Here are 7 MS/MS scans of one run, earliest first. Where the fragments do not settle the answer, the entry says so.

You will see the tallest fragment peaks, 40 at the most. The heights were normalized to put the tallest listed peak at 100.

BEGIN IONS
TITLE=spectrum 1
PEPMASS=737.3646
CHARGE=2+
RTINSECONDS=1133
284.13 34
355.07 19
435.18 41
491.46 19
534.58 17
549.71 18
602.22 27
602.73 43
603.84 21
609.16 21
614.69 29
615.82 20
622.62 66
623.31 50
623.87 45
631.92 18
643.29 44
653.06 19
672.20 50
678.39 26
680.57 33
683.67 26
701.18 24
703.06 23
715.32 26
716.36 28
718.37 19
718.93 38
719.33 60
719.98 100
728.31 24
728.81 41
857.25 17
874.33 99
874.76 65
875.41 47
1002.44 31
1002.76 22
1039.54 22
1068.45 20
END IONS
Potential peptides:
#1 TSGPEKPVNESGSGK - 90%
Interpreted peaks:
m/z 435.18: y5+
m/z 678.39: y7+
m/z 874.33: y9+
m/z 1002.44: y10+
m/z 614.69: y12++
m/z 643.29: y13++
m/z 1039.54: b10+
m/z 728.31: p-H2O++

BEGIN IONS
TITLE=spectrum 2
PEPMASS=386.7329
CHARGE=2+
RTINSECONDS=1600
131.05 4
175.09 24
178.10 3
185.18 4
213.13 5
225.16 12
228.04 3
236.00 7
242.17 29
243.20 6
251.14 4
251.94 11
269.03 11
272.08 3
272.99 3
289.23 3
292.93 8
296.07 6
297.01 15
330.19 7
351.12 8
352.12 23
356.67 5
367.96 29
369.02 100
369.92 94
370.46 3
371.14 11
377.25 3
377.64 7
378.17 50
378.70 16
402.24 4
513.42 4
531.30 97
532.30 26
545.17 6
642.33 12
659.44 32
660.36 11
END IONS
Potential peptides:
#1 IQELAAK - 75%
Interpreted peaks:
m/z 289.23: y3+
m/z 402.24: y4+
m/z 531.30: y5+
m/z 659.44: y6+
m/z 330.19: y6++
m/z 242.17: b2+
m/z 272.08: y3-NH3+
m/z 513.42: y5-H2O+
m/z 642.33: y6-NH3+
m/z 225.16: b2-NH3+
m/z 532.30: y5+ iso1
m/z 660.36: y6+ iso1

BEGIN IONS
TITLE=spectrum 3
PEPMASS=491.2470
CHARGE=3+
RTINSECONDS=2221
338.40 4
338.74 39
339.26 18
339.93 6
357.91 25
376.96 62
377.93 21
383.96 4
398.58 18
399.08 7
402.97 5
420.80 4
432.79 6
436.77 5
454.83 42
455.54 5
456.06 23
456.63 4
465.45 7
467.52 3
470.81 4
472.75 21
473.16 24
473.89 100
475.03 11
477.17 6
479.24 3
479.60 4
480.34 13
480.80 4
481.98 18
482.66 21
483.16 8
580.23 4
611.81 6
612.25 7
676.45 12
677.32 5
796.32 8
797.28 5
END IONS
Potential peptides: unidentified

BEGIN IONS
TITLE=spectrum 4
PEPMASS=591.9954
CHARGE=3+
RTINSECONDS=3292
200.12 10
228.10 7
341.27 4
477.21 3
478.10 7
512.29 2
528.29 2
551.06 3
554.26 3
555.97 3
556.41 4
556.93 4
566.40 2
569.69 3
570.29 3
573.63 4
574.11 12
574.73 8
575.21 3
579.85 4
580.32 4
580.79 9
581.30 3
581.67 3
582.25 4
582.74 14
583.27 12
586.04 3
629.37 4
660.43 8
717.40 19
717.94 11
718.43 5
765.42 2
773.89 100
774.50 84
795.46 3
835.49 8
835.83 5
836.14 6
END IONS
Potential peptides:
#1 IARNTSQIGSRLNSTR - 85%
#2 NILNGTVFREPIIC[Carbamidomethyl]K - 10%
More than one sequence is compatible with the scan.
Interpreted peaks (top candidate):
m/z 477.21: y4+
m/z 566.40: y10++
m/z 660.43: y12++
m/z 717.40: y13++
m/z 795.46: y14++
m/z 341.27: b3+
m/z 556.41: b5+

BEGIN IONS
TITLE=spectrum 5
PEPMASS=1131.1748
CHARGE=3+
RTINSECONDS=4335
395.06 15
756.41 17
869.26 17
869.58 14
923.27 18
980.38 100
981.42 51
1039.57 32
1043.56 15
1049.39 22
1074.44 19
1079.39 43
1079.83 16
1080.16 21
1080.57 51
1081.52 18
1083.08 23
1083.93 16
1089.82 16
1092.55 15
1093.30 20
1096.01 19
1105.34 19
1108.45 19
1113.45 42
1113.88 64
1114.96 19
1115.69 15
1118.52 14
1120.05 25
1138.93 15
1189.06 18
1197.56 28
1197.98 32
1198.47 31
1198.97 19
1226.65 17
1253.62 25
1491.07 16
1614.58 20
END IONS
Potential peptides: unassigned

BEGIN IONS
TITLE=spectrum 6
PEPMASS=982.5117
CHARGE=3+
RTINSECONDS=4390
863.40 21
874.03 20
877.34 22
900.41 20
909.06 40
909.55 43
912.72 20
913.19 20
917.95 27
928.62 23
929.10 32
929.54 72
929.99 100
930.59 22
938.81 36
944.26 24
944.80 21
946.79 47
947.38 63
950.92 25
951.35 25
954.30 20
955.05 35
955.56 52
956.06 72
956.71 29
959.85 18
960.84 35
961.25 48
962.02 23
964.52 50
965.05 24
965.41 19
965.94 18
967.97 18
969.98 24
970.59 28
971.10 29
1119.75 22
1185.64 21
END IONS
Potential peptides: no peptide assigned

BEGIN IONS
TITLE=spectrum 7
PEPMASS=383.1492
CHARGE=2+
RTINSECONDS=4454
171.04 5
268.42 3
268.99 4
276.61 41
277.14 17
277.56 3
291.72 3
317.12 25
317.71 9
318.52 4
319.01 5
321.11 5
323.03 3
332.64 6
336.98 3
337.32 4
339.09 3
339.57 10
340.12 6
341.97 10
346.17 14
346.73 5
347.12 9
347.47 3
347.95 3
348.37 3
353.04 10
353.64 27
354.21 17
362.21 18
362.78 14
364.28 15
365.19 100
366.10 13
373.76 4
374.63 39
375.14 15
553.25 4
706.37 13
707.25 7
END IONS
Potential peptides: no reliable match

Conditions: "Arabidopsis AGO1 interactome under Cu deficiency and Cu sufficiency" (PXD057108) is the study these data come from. Taxonomy: Arabidopsis thaliana. The sample: strain: Col-0; material: seedlings; time: 12 days growth; extract: Strep-Tactin affinity purification of TST-AGO1 complexes. The peptides come from proteins digested with trypsin. Acquisition: CID on Orbitrap Fusion. Low-resolution MS/MS; allow 0.5 m/z on fragment masses.